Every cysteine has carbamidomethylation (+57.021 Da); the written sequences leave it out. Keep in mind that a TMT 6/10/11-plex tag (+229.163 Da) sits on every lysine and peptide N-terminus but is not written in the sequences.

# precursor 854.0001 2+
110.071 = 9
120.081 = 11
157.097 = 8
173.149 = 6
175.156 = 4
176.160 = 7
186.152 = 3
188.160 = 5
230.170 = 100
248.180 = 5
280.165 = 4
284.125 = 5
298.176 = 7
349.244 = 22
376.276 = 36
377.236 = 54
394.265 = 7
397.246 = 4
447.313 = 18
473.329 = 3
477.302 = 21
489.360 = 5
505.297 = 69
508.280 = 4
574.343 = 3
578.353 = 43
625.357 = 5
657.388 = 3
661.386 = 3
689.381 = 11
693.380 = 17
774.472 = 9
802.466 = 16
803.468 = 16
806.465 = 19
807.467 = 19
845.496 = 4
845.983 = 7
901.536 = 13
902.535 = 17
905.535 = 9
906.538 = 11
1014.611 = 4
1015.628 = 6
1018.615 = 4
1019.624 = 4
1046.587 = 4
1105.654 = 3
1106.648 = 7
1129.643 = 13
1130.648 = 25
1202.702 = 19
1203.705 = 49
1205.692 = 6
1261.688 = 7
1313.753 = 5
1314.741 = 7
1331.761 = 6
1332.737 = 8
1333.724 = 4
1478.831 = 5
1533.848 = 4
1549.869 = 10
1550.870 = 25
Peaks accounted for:
y1 +K	376.28
y2 +A	447.31
y3 +M	578.35
y4 +D	693.38
y5 +L	806.47
y6 +V	905.54
y7 +L	1018.62
y8 +S	1105.65
y9 +P	1202.70
b1 +F	377.24
b2 +Q	505.30
b4 +PS	689.38
b5 +L	802.47
b6 +V	901.54
b7 +L	1014.61
b8 +D	1129.64
a1	349.24
a2	477.30
a4	661.39
a5	774.47
int PSL-H2O	280.17
int PSL	298.18
int PSLV	397.25
int PSLVLD	625.36
F immonium	120.08
cleaved tag	230.17
b5 13C	803.47
y5 13C	807.47
y7 13C	1019.62
Match: FQPSLVLDMAK
Assignment confidence: 99%
Modified residues: only the fixed ones
Precursor mass error: +0.8 ppm
Share of listed intensity explained: 66%
Protein match: Retinol-binding protein 3 (RBP3, P10745)
Residues: 23-33
Precursor neutral mass: 1705.986 Da
Residues the ladder does not order: none

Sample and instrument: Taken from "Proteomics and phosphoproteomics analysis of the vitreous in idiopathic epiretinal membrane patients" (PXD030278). The sample was sourced from Homo sapiens. Conditions of this sample: material: vitreous humor. The enzyme used for digestion was trypsin. Spectra were acquired by HCD fragmentation; the instrument was Orbitrap Exploris 480.